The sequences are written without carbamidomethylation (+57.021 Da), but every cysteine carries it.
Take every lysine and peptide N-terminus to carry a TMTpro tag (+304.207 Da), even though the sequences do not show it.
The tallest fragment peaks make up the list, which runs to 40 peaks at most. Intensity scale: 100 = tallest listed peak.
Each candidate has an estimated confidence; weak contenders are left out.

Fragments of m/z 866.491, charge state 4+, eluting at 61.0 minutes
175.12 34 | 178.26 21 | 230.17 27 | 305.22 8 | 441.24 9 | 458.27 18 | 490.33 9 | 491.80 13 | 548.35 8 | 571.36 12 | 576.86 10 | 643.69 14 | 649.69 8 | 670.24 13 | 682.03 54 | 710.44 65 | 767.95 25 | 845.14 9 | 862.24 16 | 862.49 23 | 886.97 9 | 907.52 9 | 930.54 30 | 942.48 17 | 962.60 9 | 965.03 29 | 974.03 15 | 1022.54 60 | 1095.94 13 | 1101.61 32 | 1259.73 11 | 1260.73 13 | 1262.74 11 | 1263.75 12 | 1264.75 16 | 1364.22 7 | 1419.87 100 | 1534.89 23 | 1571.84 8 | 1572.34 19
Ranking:
1. KMNLGVGAYRDDN(deam)GKPYVLPSVR (confidence 90%)
Modified residues: deamidation on N13
Calculated mass: 3461.9275 Da
Explained intensity: 69%
Bond coverage: 10 of 22
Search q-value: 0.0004
Protein's organism: Mus musculus
Residues whose order the peaks leave open: K1-N3, V6-D11, G14-K15, P16-V18, P20-V22
What each peak is: y10+ at 1419.87, y10++ at 710.44, b13++ at 1022.54, b13+++ at 682.03, y1+ at 175.12, y8+ at 930.54, b12++ at 965.03, y11++ at 767.95, prec-NH3++++ isotope at 862.49, y11+ at 1534.89, y4+ at 458.27, prec-NH3++++ at 862.24, b12+++ at 643.69, b3++ at 491.80, y5+ at 571.36, b5++ at 576.86, y4-NH3+ at 441.24, b11++ at 907.52, b15+++ at 845.14, internal-GK at 490.33, whole tag at 305.22, b4++ at 548.35

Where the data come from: Organism of origin: Mus musculus. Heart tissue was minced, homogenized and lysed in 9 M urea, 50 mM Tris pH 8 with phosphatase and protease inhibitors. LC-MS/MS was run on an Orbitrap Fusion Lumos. Conditions of this sample: material: heart. The proteins were cleaved with trypsin. Run on Orbitrap Fusion Lumos, fragmented with HCD.